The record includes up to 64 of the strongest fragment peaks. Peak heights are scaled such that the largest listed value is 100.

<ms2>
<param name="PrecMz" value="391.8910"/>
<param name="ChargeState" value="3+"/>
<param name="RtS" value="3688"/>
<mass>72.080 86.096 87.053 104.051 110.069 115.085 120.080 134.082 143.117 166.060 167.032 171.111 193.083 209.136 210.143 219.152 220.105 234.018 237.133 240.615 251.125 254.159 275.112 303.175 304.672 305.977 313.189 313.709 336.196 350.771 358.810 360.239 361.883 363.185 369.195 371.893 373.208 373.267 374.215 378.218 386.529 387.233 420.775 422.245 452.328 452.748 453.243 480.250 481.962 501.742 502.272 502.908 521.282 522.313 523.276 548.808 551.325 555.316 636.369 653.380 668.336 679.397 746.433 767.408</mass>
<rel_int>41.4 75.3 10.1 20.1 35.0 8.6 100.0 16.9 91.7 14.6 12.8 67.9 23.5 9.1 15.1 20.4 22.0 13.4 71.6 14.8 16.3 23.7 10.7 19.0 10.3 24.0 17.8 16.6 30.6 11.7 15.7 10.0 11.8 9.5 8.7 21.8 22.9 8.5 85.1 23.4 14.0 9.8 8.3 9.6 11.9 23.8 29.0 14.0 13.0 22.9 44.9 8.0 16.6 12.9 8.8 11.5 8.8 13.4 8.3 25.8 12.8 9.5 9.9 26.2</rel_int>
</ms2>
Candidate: GLVHVFFAQR [firm, 98%]
Modified residues: none
Theoretical neutral mass: 1172.6455 Da
Bond coverage: 6 of 9
Measured neutral mass: 1172.651 Da
Residues the ladder does not order: G1-L2, V5-F6, Q9-R10
Assigned peaks:
* 72.08 = immonium V
* 86.10 = immonium L/I
* 110.07 = immonium H
* 120.08 = immonium F
* 143.12 = a2+
* 171.11 = b2+
* 237.13 = VH internal
* 303.18 = y2+
* 374.22 = y3+
* 452.75 = y7++
* 502.27 = y8++
* 521.28 = y4+
* 653.38 = b6+
* 767.41 = y6+

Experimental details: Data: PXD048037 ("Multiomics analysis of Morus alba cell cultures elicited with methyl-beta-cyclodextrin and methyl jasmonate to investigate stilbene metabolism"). organism=Morus alba. The digest was prepared with trypsin. How were the spectra acquired? On 6550 iFunnel Q-TOF LC/MS, using CID.